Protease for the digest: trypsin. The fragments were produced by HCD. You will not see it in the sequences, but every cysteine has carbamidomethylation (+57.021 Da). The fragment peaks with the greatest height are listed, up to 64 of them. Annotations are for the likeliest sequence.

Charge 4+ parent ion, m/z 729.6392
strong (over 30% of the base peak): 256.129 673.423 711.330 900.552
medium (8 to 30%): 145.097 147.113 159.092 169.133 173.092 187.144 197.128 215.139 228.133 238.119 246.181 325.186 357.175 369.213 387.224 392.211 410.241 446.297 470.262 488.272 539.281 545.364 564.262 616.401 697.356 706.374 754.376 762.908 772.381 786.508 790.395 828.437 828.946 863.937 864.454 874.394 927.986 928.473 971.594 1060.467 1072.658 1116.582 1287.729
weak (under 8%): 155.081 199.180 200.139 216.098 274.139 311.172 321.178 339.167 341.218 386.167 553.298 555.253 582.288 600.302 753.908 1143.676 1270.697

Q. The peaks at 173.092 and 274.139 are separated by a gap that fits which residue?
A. Here the gap is 101.047, a match for threonine (T) with its residue mass of 101.048.

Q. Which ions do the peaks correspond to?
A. 147.11 is y1 +K; 246.18 is y2 +V; 446.30 is y4 +SL; 545.36 is y5 +V; 616.40 is y6 +A; 673.42 is y7 +G; 786.51 is y8 +L; 900.55 is y9 +N; 971.59 is y10 +A; 1143.68 is y12 +AT; 1287.73 is y14 +GS; 173.09 is b2 +AT; 274.14 is b3 +T; 387.22 is b4 +I; 488.27 is b5 +T; 790.40 is b9; 215.14 is y4-NH3++; 1270.70 is y14-NH3; 155.08 is b2-H2O; 256.13 is b3-H2O; 369.21 is b4-H2O; 470.26 is b5-H2O; 772.38 is b9-H2O; 145.10 is a2; 169.13 is int PV-CO; 197.13 is int PV; 200.14 is int VQ-CO; 216.10 is int NT; 228.13 is int VQ; 325.19 is int PVQ; 341.22 is int VQI; 357.18 is int QID; 553.30 is int PVQID

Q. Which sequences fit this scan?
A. ATTITSGGTPVQIDNTAGSATANLGAVSLVK
Estimated confidence: 0.99

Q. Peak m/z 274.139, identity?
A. Ion b3 is the peak at m/z 274.139: the first 3 residues (ATT), charge 1+.

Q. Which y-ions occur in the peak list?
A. y1, y2, y4, y5, y6, y7, y8, y9, y10, y12 and y14.

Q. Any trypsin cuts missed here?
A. None were missed.

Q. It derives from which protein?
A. Flagellin (fliC, P04949, Escherichia coli), residues 276 to 306.